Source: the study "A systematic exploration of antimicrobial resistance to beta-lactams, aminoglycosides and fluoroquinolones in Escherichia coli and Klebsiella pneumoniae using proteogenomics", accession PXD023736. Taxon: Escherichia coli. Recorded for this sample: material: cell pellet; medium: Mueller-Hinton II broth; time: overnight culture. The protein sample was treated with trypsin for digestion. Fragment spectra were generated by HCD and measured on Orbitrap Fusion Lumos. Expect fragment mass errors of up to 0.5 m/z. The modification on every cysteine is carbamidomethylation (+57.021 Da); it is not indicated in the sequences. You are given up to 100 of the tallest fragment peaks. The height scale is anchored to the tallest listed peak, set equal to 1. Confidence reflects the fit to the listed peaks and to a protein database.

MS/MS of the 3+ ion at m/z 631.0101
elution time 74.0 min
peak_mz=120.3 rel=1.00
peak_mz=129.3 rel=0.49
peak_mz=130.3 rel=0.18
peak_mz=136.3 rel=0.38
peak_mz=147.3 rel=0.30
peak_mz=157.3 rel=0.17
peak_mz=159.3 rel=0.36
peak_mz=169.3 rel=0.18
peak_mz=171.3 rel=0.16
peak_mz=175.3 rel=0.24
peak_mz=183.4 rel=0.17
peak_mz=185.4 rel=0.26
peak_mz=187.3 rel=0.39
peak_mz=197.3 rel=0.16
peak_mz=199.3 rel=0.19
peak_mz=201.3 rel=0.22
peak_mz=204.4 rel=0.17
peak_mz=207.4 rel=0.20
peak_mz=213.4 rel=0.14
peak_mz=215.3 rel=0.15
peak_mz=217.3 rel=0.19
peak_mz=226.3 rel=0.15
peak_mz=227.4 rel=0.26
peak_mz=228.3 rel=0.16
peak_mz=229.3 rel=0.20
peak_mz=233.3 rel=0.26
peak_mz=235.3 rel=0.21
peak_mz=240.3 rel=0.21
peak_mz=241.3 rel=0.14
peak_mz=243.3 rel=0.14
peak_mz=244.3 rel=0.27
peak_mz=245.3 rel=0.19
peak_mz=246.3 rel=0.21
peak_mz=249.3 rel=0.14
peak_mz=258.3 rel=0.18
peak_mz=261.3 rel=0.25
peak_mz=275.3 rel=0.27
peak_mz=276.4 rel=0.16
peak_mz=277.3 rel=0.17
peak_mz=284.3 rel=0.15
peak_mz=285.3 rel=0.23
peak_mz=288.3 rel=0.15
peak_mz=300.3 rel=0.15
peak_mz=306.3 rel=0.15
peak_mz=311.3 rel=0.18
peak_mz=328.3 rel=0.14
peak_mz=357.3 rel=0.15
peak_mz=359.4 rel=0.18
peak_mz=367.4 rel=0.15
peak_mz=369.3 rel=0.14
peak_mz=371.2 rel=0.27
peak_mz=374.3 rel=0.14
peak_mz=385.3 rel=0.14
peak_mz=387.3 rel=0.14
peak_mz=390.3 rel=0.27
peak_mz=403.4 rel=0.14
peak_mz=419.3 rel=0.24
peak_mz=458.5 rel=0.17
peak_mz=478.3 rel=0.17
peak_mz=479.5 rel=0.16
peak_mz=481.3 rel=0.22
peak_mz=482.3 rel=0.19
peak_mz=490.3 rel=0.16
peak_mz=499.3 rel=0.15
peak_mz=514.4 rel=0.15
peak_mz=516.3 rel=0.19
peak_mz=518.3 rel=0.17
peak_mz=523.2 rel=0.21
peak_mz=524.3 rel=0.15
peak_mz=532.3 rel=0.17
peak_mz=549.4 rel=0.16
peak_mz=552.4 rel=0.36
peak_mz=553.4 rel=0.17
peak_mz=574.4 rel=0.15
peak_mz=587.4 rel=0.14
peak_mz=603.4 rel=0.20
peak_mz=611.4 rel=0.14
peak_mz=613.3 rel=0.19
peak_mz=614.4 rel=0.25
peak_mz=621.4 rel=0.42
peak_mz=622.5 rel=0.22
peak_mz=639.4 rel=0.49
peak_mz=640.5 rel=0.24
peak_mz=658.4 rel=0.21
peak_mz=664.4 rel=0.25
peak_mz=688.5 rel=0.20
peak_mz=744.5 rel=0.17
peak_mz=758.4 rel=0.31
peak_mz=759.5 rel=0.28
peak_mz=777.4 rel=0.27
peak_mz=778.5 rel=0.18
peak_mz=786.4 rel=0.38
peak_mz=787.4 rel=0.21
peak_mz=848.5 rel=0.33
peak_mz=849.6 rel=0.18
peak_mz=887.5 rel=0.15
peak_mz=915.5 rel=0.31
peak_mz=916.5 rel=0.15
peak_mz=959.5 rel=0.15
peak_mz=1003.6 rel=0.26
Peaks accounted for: {"359.4": "y3 +LVK", "549.4": "y4 +W[Trp->Kynurenin]", "664.4": "y5 +D", "777.4": "y6 +L", "848.5": "y7 +A", "481.3": "b4", "552.4": "b5 +A", "639.4": "b6 +S", "786.4": "b7 +F", "915.5": "b8 +E", "458.5": "b8++", "614.4": "b11++ +QAL", "532.3": "y4-NH3", "621.4": "b6-H2O", "129.3": "a1 or y1-H2O", "622.5": "b6-H2O isotope", "640.5": "b6 isotope", "787.4": "b7 isotope", "849.6": "y7 isotope", "916.5": "b8 isotope"}
Call: RQPVASFEQALDW[Trp->Kynurenin]LVK (90%)
Mods: oxidation to kynurenine on W13 | Chemical formula: C86H135N23O25 | Theoretical neutral mass: 1889.9999 Da | Precursor mass error: +4.5 ppm | Backbone bonds with an ion: 10 of 15 | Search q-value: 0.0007 | Species: Escherichia coli | Residues whose order the peaks leave open: R1-V4, L14-K16